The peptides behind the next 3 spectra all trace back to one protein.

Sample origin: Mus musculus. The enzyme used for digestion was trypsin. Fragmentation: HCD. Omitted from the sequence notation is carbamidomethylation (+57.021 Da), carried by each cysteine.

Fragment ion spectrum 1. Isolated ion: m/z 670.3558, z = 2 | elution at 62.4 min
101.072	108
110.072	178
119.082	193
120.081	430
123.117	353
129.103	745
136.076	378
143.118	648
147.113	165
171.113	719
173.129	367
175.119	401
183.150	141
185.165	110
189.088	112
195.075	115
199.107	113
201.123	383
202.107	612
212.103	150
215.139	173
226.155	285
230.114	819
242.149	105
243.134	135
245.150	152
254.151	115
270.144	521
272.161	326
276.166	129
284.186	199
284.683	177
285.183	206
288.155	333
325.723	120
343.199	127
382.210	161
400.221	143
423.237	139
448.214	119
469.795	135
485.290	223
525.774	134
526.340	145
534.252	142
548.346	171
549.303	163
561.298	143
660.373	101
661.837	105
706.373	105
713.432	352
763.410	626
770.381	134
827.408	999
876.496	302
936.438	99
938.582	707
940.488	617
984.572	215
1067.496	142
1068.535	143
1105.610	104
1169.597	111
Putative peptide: AVTQLGSM(ox)LFTR (99%)
Annotation: 101.072 Imm-Q, 120.081 Imm-F, 143.118 a2, 171.113 b2, 175.119 y1, 254.151 b3-H2O, 272.161 b3, 276.166 y2, 343.199 int(TQL), 382.210 b4-H2O, 400.221 b4, 423.237 y3, 525.774 y9-H2O++, 661.837 precursor-NH3++, 763.410 y7-CH4SO, 770.381 y6, 827.408 y7, 876.496 y8-CH4SO, 940.488 y8, 1068.535 y9, 1169.597 y10

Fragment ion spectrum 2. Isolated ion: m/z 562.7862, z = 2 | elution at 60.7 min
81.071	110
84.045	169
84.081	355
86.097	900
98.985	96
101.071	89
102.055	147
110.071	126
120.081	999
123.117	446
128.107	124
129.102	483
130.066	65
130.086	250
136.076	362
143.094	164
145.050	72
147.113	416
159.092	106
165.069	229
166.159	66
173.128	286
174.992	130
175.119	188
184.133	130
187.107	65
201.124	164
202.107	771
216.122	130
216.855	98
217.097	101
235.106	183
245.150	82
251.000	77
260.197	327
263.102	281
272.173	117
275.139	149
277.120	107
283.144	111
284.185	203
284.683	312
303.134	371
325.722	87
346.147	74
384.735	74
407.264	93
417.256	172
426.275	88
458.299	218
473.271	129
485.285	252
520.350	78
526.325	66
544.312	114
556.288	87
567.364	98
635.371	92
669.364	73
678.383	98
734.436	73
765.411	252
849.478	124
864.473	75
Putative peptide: M(ox)QDVDLFIK (99%)
Annotation: 84.045 Imm-Q-NH3, 84.081 Imm-K-NH3, 86.097 Imm-L/I, 101.071 Imm-Q, 120.081 Imm-F, 129.102 y1-H2O, 130.086 y1-NH3, 147.113 y1, 260.197 y2, 407.264 y3, 520.350 y4, 635.371 y5, 734.436 y6, 849.478 y7

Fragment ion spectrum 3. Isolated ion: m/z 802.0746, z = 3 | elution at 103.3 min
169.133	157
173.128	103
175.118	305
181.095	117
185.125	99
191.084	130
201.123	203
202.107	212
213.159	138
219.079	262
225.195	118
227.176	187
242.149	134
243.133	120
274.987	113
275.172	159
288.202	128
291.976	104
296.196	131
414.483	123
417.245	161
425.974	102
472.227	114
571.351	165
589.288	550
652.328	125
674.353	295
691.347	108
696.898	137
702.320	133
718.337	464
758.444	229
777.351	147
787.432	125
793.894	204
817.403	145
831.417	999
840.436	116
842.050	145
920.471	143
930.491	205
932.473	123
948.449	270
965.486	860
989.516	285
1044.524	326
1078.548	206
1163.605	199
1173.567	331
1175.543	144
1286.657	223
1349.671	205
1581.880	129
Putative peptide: SMVTAGFEPVVIENVLEGDELR (99%)
Annotation: 173.128 int(VT-CO), 175.118 y1, 191.084 a2, 201.123 int(VT), 213.159 int(VI), 219.079 b2, 243.133 int(IE), 288.202 y2, 296.196 int(PVV), 417.245 y3, 472.227 b5-H2O, 589.288 y5, 718.337 y6, 831.417 y7, 920.471 y16-H2O++, 930.491 y8, 1044.524 y9, 1173.567 y10, 1286.657 y11

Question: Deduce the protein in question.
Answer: O-phosphoseryl-tRNA(Sec) selenium transferase (Sepsecs, Q6P6M7).

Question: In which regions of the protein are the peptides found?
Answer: SMVTAGFEPVVIENVLEGDELR (178-199), AVTQLGSMLFTR (387-398), MQDVDLFIK (444-452).

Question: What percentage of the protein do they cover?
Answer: In residues: 43 of 504, or 9%.